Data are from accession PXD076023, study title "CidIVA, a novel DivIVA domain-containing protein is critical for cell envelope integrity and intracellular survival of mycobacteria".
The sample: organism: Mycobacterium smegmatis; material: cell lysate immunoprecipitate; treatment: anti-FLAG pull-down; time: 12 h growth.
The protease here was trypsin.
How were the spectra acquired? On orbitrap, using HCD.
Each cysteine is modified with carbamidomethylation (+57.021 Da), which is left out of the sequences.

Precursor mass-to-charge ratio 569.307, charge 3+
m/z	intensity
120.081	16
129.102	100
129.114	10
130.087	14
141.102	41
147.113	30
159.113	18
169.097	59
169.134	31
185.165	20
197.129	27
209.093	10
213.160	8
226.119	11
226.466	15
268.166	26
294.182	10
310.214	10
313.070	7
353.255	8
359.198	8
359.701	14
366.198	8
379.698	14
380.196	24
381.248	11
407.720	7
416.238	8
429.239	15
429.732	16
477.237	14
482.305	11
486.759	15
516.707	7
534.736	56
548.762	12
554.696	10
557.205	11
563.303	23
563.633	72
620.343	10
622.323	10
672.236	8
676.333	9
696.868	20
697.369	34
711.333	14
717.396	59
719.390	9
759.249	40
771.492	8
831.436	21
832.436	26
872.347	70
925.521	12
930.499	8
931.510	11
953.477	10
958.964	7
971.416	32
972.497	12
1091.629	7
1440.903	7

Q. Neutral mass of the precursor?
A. Evaluating 3 × (m/z − 1.00728) gives 1704.899 Da.

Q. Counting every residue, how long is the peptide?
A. Its length is 15 residues.

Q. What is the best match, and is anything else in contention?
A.
1) QGKPVEHVNPPQTFK 99%

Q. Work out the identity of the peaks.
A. {"120.081": "immonium F", "129.102": "y1-H2O+", "130.087": "y1-NH3+", "147.113": "y1+", "294.182": "y2+", "359.198": "y6++", "379.698": "b7-H2O++", "380.196": "b7-NH3++", "429.239": "b8-H2O++", "429.732": "b8-NH3++", "563.303": "precursor-H2O+++", "563.633": "precursor-NH3+++", "620.343": "y5+", "622.323": "b6-NH3+", "696.868": "y12++", "717.396": "y6+", "831.436": "y7+", "930.499": "y8+", "972.497": "b9-NH3+"}